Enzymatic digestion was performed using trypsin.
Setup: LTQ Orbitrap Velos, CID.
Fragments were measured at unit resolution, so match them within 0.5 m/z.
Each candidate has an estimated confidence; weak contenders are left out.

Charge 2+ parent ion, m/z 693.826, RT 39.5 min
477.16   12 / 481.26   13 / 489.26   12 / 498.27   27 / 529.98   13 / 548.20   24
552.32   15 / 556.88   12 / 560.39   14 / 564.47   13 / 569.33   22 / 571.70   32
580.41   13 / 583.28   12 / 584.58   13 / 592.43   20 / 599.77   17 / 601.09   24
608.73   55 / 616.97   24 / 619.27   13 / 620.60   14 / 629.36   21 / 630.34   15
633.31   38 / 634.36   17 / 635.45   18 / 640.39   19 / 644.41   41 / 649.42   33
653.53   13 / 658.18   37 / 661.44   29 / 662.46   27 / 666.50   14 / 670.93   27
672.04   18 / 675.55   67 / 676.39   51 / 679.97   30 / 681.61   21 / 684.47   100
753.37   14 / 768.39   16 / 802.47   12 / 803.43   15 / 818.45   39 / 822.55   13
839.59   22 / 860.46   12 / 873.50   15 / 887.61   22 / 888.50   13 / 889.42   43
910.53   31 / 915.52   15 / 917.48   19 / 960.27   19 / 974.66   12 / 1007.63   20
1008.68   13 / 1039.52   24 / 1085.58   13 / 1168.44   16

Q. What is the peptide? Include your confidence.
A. NAQLAAQAAAEEEA, 99%

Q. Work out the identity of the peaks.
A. 477.16: y4, 481.26: b5-17, 498.27: b5, 548.20: y5, 552.32: b6-17, 569.33: b6, 619.27: y6, 768.39: b8, 818.45: y8, 889.42: y9, 910.53: b10, 1039.52: b11

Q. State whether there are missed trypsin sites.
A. Missed sites: 0.